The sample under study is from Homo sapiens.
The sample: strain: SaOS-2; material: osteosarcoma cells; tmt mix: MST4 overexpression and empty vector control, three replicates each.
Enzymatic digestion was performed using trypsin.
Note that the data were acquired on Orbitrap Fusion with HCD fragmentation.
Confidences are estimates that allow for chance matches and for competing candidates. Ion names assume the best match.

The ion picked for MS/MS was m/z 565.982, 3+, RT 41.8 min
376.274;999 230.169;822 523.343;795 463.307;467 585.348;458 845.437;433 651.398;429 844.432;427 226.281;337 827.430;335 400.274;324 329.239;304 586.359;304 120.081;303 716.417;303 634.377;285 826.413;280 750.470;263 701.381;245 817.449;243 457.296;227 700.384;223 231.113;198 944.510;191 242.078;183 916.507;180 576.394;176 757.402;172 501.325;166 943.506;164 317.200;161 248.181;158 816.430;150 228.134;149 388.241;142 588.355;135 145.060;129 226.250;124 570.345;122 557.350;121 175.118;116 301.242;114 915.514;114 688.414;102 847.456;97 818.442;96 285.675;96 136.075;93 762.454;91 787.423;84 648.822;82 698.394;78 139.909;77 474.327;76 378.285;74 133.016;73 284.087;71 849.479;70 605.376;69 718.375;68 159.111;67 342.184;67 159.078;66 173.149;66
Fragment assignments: 376.274 y1+ +K(+229.16), 463.307 y2+ +S, 576.394 y3+ +L, 762.454 y5+ +GE, 849.479 y6+ +S, 388.241 b2+ +(+229.16)-GT, 501.325 b3+ +L, 588.355 b4+ +S, 716.417 b5+ +Q, 847.456 b6+ +M, 688.414 y4-NH3+, 570.345 b4-H2O+, 698.394 b5-H2O+, 230.169 tag ion
Assignment: (+229.16)-GTLSQMSGELSK(+229.16)
Estimated probability: 0.99
Matched intensity: 28% | Species: Homo sapiens | Neutral mass: 1694.924 Da | Order taken from the database: G1-T2, G8-E9